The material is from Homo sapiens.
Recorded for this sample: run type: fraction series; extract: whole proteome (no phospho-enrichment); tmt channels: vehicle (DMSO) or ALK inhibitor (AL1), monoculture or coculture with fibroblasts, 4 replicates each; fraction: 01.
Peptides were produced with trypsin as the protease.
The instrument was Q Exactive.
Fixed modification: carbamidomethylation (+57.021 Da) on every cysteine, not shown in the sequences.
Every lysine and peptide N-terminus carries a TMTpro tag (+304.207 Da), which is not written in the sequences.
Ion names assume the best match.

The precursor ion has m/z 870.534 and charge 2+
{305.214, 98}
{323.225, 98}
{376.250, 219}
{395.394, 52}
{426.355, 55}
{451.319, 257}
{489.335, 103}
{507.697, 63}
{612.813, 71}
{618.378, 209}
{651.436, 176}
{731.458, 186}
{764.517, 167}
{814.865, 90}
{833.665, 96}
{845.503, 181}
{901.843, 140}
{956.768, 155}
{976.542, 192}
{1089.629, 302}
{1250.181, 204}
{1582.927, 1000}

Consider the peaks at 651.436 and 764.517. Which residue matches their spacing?
The distance between the peaks is 113.081, which fits the residue mass of leucine or isoleucine (L/I), 113.084.

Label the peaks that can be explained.
451.319 y1 +K, 651.436 y3 +SL, 764.517 y4 +L, 376.250 b1 +A, 489.335 b2 +L, 618.378 b3 +E, 731.458 b4 +L, 845.503 b5 +N, 976.542 b6 +M, 1089.629 b7 +L, 305.214 tag ion

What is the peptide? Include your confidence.
ALELNMLSLK
Confidence: 99%

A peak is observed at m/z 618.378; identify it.
The ion b3 accounts for m/z 618.378: the first 3 residues (ALE), charge 1+.